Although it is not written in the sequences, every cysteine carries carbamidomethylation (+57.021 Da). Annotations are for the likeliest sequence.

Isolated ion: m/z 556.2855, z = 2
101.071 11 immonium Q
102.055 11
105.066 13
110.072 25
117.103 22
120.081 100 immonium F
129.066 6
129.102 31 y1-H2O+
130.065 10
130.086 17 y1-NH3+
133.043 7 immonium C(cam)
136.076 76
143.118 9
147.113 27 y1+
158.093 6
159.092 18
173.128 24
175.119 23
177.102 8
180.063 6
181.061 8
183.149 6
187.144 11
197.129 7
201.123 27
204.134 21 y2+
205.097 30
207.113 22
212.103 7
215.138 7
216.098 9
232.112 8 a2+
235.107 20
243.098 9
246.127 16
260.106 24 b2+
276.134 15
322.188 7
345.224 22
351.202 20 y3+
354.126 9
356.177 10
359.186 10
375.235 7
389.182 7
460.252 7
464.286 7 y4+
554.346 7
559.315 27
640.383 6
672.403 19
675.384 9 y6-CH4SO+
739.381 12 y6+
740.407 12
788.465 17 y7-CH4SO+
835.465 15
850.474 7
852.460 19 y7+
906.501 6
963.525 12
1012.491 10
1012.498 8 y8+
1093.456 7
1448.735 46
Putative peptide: VCIM[Oxidation]QLFGK, probability 99%
Elemental formula: C49H82N12O13S2 | Precursor error: -0.1 ppm | Explained intensity: 32% | Backbone bonds with an ion: 7 of 8 | Precursor neutral mass: 1110.556 Da

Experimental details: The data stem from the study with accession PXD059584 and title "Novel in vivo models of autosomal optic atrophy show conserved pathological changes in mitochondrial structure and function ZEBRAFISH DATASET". Species of origin: Danio rerio. The sample: material: larval heads. For digestion, trypsin was used. MS instrument: Q Exactive. Fragment peaks have been charge-reduced to 1+ wherever their charge could be determined.